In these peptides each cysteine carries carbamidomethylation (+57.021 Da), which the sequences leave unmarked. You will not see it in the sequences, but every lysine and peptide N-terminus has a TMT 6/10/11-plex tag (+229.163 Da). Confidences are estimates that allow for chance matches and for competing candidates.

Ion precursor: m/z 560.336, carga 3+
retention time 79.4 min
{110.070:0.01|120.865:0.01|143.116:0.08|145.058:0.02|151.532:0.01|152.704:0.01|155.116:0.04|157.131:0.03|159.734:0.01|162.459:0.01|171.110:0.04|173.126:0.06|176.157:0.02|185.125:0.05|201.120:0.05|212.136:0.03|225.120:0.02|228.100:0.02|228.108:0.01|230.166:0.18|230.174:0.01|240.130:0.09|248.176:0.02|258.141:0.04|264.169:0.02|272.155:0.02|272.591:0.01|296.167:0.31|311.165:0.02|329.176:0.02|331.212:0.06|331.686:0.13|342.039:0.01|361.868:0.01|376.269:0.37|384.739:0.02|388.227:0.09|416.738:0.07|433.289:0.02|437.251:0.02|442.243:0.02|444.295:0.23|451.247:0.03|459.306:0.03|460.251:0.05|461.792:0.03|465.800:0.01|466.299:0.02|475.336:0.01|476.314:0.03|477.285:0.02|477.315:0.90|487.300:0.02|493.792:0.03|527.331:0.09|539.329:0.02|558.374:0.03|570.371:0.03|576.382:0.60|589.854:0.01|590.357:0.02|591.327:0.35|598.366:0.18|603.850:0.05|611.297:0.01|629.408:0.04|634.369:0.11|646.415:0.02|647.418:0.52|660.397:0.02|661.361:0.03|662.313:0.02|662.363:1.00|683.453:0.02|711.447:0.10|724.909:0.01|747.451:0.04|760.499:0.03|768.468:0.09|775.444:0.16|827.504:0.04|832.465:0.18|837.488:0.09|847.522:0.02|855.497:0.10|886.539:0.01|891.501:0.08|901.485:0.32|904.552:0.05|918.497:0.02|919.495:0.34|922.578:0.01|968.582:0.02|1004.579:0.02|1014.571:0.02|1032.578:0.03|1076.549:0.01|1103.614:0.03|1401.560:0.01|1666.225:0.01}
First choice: TLM(+15.99)ALGSLAVTK
P(correct): 0.99
Chemical formula: C69[13C]8H137N15[15N]2O21S
Explained intensity: 80%
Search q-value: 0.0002
Protein: Transgelin (Tagln, P37804)
Position in protein: 129-140
Taxon: Mus musculus
Observed mass: 1677.986 Da
Fragment ions:
- 143.116: internal-LG-CO
- 145.058: internal-GS
- 157.131: internal-AL-CO
- 171.110: internal-LG
- 173.126: internal-SL-CO
- 185.125: internal-AL
- 201.120: internal-SL
- 230.166: whole tag
- 240.130: internal-LGS-H2O
- 258.141: internal-LGS
- 272.155: internal-SLA
- 329.176: internal-ALGS
- 331.212: b1
- 376.269: y1
- 444.295: b2
- 459.306: y2-H2O
- 477.315: y2
- 527.331: b3-CH4SO
- 558.374: y3-H2O
- 576.382: y3
- 591.327: b3
- 598.366: b4-CH4SO
- 629.408: y4-H2O
- 634.369: a4
- 647.418: y4
- 662.363: b4
- 711.447: b5-CH4SO
- 747.451: a5
- 760.499: y5
- 768.468: b6-CH4SO
- 775.444: b5
- 832.465: b6
- 847.522: y6
- 855.497: b7-CH4SO
- 886.539: y7-H2O
- 891.501: a7
- 901.485: b7-H2O
- 904.552: y7
- 919.495: b7
- 968.582: b8-CH4SO
- 1004.579: a8
- 1014.571: b8-H2O
- 1032.578: b8
- 1103.614: b9

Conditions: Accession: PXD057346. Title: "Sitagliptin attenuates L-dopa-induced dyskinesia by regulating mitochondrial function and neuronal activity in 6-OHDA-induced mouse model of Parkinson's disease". Sample species: Mus musculus. Recorded for this sample: run type: fraction series; material: striatum; mixed conditions: vehicle + L-dopa and sitagliptin + L-dopa; fraction: fraction 03. Enzymatic digestion was performed using trypsin. Note that the data were acquired on Orbitrap Exploris 240 with HCD fragmentation.